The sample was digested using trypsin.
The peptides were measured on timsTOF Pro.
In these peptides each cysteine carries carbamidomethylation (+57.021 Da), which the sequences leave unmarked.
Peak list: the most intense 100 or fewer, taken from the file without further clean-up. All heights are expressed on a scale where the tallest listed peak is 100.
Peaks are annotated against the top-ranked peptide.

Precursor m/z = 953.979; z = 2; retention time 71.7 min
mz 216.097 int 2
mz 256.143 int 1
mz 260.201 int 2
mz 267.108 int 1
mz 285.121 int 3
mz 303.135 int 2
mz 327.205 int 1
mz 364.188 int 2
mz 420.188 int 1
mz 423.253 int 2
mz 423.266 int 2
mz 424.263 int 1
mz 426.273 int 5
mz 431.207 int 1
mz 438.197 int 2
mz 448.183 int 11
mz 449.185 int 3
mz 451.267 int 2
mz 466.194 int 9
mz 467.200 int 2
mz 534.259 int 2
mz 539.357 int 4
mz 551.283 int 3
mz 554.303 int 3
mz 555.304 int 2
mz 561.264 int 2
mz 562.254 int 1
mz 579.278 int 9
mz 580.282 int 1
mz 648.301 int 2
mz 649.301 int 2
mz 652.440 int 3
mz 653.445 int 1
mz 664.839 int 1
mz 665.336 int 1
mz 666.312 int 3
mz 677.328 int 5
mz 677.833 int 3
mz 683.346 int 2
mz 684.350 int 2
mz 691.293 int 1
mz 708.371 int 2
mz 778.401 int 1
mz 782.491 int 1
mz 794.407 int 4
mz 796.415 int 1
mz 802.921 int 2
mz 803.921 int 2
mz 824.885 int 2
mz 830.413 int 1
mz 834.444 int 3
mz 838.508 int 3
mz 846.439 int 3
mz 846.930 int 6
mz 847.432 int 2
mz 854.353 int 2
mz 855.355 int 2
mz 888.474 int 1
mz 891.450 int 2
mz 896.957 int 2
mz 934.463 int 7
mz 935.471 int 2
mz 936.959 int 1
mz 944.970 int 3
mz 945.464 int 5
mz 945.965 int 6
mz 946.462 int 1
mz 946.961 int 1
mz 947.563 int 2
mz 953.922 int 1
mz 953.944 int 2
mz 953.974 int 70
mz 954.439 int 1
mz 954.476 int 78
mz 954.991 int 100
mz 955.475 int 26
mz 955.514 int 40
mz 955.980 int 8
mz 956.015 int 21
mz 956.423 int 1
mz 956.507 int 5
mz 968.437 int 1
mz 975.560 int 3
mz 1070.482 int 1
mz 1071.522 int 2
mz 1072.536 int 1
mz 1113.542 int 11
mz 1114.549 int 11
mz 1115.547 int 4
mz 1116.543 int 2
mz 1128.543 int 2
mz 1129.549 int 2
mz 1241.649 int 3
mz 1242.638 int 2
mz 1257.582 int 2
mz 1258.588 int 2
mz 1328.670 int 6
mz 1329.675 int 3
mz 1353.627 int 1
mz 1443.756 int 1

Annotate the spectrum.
[(216.097, "b2"), (260.201, "y2"), (285.121, "b3-18"), (303.135, "b3"), (364.188, "int. SYI"), (423.266, "y3"), (426.273, "int. ISKP"), (431.207, "int. PWF"), (438.197, "a4"), (448.183, "b4-18"), (449.185, "b4-18 isotope"), (466.194, "b4"), (467.200, "b4 isotope"), (551.283, "a5"), (554.303, "y4"), (555.304, "y4 isotope"), (561.264, "b5-18"), (562.254, "b5-17"), (579.278, "b5"), (580.282, "b5 isotope"), (648.301, "b6-18"), (664.839, "y10^2+"), (665.336, "y5-18"), (666.312, "b6"), (677.328, "b11^2+"), (677.833, "b11^2+ isotope"), (683.346, "y5"), (691.293, "int. PWFEM"), (794.407, "b7"), (802.921, "y12^2+"), (830.413, "y6"), (846.439, "y13^2+"), (854.353, "int. PWFEMY"), (855.355, "int. PWFEMY isotope"), (891.450, "b8"), (896.957, "y14^2+"), (944.970, "precursor-18^2+"), (945.464, "precursor-17^2+"), (945.965, "precursor-17^2+ isotope"), (946.462, "precursor-17^2+ 2nd isotope"), (946.961, "precursor-17^2+ 3rd isotope"), (953.974, "precursor^2+"), (954.476, "precursor^2+ isotope"), (1113.542, "y8"), (1114.549, "y8 isotope"), (1115.547, "y8 2nd isotope"), (1116.543, "y8 3rd isotope"), (1241.649, "y9"), (1328.670, "y10"), (1329.675, "y10 isotope"), (1353.627, "b11")]

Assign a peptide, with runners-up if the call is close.
* NTSYISKPWFEMYLK: almost certain, 99%

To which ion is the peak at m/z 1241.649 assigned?
The signal at m/z 1241.649 corresponds to y9, namely the last 9 residues (KPWFEMYLK), charge 1+.

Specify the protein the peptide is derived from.
Choline/carnitine acyltransferase domain-containing protein (EDS130_LOCUS11355, A0A814XGM9, Adineta ricciae), residues 109 to 123 (other genes whose proteins hold it: 1).

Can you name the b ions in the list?
b2, b3, b4, b5, b6, b7, b8 and b11.

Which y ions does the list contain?
y2, y3, y4, y5, y6, y8, y9, y10, y12, y13 and y14.